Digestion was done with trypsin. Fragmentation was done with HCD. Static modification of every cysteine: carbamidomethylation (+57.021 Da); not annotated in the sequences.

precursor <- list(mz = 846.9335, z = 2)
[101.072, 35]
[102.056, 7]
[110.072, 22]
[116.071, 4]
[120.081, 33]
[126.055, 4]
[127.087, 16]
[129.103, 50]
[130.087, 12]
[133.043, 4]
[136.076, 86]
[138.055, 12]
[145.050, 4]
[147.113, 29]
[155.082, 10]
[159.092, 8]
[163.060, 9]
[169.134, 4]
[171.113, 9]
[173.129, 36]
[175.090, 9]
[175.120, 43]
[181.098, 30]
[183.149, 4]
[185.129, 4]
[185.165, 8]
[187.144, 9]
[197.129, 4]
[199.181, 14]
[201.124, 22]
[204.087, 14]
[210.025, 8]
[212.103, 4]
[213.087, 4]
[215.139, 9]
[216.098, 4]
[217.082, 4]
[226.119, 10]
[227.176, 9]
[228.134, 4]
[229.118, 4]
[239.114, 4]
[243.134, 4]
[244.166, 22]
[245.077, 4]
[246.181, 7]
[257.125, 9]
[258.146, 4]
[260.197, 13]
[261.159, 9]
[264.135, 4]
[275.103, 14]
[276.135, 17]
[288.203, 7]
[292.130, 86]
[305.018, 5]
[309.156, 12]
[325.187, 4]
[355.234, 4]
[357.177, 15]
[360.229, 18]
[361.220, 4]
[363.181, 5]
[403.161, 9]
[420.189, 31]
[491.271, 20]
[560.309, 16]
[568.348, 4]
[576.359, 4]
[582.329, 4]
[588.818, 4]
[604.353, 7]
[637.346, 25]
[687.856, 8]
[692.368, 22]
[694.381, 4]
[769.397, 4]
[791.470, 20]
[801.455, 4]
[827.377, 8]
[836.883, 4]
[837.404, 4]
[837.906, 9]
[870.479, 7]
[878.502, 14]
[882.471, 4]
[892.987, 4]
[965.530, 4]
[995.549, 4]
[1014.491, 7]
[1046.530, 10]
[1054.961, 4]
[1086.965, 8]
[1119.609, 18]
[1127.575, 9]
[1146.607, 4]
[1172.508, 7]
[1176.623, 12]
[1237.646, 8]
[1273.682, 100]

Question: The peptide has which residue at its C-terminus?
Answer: Lysine [K].

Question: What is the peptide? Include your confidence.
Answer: YQQPGPGSSPSSFLLK
How sure: 0.99

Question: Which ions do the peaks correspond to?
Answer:
imm. Q: 101.072
imm. F: 120.081
int. PG-CO: 127.087
y1-H2O: 129.103
y1-NH3: 130.087
imm. Y: 136.076
y1: 147.113
int. PG: 155.082
int. LL-CO: 199.181
int. GPG: 212.103
int. QP: 226.119
int. LL: 227.176
int. QQ: 257.125
y2: 260.197
int. FL: 261.159
a2: 264.135
b2-NH3: 275.103
b2: 292.130
int. PGPG: 309.156
b3-NH3: 403.161
b3: 420.189
y11++: 560.309
y12++: 588.818
y13++: 637.346
y14-H2O++: 692.368
y7: 791.470
y8: 878.502
y9: 965.530
y11: 1119.609
y12: 1176.623
y13: 1273.682

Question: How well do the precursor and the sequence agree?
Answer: Calculated m/z 846.9332 implies an error of +0.3 ppm.

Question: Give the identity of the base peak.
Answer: Peak at m/z 1273.682, assigned y13: the last 13 residues (PGPGSSPSSFLLK), charge 1+.